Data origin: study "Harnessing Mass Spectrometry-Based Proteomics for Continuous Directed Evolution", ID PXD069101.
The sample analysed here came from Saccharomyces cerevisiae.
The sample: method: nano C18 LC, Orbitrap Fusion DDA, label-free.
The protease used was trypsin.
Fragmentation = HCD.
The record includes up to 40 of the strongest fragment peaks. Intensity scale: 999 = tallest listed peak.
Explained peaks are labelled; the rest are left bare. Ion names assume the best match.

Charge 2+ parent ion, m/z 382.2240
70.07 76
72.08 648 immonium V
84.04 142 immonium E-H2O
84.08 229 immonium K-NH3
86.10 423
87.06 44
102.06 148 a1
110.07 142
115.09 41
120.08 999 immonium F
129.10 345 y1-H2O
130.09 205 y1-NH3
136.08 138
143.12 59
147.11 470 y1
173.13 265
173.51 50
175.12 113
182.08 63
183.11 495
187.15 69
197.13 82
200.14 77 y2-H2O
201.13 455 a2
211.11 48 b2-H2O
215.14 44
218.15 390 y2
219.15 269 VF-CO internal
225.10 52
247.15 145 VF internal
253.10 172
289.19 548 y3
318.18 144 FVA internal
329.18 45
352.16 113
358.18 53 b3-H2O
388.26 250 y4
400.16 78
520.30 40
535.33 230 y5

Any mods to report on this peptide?
No, none.

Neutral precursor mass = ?
Take the m/z, subtract 1.00728, multiply what remains by 2, and you get 762.433 Da.

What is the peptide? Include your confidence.
EVFVAAK, probability 99%

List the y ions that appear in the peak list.
y1, y2, y3, y4 and y5.